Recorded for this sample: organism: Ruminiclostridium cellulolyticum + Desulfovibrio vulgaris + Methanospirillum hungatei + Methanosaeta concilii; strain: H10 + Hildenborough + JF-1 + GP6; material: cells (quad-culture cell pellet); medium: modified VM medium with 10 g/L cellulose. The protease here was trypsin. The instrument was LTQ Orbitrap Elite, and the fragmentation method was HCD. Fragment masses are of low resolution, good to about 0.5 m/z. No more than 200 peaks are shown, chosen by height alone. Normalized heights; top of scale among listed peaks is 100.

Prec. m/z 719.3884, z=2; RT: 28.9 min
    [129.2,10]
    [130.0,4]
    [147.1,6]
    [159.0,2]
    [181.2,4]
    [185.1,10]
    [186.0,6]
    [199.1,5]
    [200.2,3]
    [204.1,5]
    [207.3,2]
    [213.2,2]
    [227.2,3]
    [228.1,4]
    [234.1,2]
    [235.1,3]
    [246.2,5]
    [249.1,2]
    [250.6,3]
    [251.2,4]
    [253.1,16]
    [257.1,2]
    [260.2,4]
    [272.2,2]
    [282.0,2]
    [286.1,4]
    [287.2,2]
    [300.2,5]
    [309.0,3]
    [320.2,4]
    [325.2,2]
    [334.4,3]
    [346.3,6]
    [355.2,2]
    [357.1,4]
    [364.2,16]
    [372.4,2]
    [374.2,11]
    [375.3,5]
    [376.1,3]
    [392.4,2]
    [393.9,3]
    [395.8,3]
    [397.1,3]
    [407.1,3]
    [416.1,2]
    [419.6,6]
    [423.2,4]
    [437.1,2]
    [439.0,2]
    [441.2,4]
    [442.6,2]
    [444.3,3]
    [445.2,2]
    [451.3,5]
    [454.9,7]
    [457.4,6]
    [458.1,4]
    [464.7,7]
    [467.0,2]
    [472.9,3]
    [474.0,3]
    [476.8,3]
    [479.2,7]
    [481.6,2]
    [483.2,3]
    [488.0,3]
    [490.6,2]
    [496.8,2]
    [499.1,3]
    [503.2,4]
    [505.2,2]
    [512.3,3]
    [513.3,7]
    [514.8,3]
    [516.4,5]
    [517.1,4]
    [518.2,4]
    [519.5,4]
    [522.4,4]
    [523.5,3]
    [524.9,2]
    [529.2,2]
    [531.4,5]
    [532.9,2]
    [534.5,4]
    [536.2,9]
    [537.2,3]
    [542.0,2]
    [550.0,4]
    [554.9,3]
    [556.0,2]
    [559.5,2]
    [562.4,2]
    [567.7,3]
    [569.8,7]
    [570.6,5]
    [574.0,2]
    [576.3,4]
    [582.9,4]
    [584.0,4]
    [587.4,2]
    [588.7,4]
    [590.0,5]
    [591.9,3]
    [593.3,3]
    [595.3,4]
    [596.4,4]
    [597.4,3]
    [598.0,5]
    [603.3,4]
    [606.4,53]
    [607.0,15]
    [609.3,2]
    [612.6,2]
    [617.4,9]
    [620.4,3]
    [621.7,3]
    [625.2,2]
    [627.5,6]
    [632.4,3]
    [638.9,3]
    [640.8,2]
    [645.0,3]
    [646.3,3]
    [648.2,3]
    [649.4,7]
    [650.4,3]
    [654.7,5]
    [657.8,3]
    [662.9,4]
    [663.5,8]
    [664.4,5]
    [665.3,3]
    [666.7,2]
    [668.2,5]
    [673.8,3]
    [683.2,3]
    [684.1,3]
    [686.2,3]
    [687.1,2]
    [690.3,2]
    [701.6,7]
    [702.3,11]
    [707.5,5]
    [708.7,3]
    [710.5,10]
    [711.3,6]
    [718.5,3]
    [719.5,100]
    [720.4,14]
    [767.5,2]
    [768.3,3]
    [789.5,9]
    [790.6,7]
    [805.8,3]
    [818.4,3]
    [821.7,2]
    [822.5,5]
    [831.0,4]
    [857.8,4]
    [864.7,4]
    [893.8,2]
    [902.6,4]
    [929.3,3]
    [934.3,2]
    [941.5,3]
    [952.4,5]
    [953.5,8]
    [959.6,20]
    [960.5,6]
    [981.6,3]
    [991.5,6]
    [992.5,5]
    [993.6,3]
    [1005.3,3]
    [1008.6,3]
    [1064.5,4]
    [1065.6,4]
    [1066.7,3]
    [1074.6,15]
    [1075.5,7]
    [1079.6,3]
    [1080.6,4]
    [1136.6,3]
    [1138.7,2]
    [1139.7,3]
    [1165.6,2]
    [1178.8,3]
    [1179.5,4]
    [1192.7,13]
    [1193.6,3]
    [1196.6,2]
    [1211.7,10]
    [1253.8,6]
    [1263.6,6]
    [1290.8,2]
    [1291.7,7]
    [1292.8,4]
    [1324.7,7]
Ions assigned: 129.2 is y1-H2O; 147.1 is y1; 199.1 is a2; 227.2 is b2; 260.2 is y2; 346.3 is b3-H2O; 364.2 is b3; 374.2 is y3; 451.3 is a4; 479.2 is b4; 516.4 is y5; 536.2 is b5; 537.2 is b5 isotope; 606.4 is y12++; 617.4 is y6; 649.4 is b6; 650.4 is b6 isotope; 710.5 is precursor-H2O++; 789.5 is y8; 902.6 is y9; 941.5 is y10-H2O; 959.6 is y10; 960.5 is y10 isotope; 1064.5 is b11; 1074.6 is y11; 1075.5 is y11 isotope; 1211.7 is y12; 1291.7 is b13; 1292.8 is b13 isotope; 1324.7 is y13
Call: LLHDGIGDTAANLK (0.99)
Modified residues: none
Formula: C62H104N18O21
Mass error: -0.1 ppm
Bonds covered: 11 of 13
Protein match: Rubrerythrin (Ccel_1869, B8I374)
Protein's organism: Ruminiclostridium cellulolyticum